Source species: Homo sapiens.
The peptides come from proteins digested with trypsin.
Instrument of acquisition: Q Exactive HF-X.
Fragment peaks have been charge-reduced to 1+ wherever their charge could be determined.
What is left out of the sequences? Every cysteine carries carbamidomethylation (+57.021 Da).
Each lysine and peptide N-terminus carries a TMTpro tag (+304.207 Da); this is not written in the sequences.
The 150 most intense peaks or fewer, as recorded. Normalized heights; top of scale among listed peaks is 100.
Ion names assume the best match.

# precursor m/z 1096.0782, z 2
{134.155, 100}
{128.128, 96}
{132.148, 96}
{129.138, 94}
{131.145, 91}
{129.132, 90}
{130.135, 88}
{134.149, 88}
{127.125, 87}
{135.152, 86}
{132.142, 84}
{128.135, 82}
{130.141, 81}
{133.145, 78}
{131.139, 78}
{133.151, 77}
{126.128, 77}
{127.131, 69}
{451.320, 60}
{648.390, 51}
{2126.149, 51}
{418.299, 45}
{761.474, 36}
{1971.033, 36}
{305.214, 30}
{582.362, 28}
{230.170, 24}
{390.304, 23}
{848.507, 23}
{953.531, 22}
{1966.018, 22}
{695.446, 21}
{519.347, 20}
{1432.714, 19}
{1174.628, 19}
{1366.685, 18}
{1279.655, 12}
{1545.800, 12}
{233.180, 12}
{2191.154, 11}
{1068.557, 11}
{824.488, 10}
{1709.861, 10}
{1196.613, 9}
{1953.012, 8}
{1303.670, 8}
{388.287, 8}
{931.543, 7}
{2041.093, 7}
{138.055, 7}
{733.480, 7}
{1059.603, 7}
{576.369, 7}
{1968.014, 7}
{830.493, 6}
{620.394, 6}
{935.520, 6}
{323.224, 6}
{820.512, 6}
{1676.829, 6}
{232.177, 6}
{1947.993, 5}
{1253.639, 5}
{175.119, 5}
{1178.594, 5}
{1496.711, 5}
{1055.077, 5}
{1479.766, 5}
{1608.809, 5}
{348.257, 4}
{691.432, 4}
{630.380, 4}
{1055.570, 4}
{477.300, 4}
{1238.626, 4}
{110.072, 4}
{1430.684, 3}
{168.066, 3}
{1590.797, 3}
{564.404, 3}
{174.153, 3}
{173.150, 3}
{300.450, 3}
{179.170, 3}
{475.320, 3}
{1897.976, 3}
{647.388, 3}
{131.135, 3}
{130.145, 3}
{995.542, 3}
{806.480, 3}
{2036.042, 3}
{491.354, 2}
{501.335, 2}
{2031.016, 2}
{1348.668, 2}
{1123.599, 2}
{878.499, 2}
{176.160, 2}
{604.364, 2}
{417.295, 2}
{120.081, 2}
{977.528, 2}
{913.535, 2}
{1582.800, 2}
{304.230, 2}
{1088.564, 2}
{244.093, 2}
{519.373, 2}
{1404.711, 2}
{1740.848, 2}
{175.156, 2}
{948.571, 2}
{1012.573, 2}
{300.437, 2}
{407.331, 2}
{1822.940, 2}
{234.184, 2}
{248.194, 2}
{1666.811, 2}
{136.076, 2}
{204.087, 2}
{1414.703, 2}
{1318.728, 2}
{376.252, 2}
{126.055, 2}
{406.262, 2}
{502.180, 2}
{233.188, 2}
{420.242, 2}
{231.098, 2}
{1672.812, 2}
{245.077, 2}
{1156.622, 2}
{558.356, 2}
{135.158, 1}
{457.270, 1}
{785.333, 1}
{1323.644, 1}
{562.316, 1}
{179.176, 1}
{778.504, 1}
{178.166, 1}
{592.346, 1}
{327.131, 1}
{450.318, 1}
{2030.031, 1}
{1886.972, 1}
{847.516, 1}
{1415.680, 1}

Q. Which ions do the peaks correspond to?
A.
* 126.128 = reporter
* 127.125 = reporter
* 127.131 = reporter
* 128.128 = reporter
* 128.135 = reporter
* 129.132 = reporter
* 129.138 = reporter
* 130.135 = reporter
* 130.141 = reporter
* 130.145 = reporter
* 131.135 = reporter
* 131.139 = reporter
* 131.145 = reporter
* 132.142 = reporter
* 132.148 = reporter
* 133.145 = reporter
* 133.151 = reporter
* 134.149 = reporter
* 134.155 = reporter
* 135.152 = reporter
* 135.158 = reporter
* 231.098 = internal-TE
* 244.093 = internal-QD
* 245.077 = internal-DE
* 305.214 = tag ion
* 390.304 = a1+
* 418.299 = b1+
* 451.320 = y1+
* 491.354 = a2+
* 501.335 = b2-H2O+
* 502.180 = internal-QDEE
* 519.347 = b2+
* 582.362 = y2+
* 620.394 = a3+
* 630.380 = b3-H2O+
* 648.390 = b3+
* 695.446 = y3+
* 733.480 = a4+
* 761.474 = b4+
* 806.480 = y4-H2O+
* 820.512 = a5+
* 824.488 = y4+
* 830.493 = b5-H2O+
* 848.507 = b5+
* 931.543 = b6-CH4SO+
* 935.520 = y5-H2O+
* 953.531 = y5+
* 977.528 = b6-H2O+
* 995.542 = b6+
* 1059.603 = b7-CH4SO+
* 1068.557 = y6+
* 1123.599 = b7+
* 1174.628 = b8-CH4SO+
* 1196.613 = y7+
* 1238.626 = b8+
* 1279.655 = y8-CH4SO+
* 1303.670 = b9-CH4SO+
* 1366.685 = y9-CH4SO+
* 1430.684 = y9+
* 1432.714 = b10-CH4SO+
* 1479.766 = y10-CH4SO+
* 1496.711 = b10+
* 1545.800 = b11-CH4SO+
* 1608.809 = y11-CH4SO+
* 1672.812 = y11+
* 1676.829 = b12-CH4SO+
* 1709.861 = y12-CH4SO+
* 1740.848 = b12+
* 2191.154 = prec+

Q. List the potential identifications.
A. {"LTELSM[Oxidation]QDEELMK": 0.99}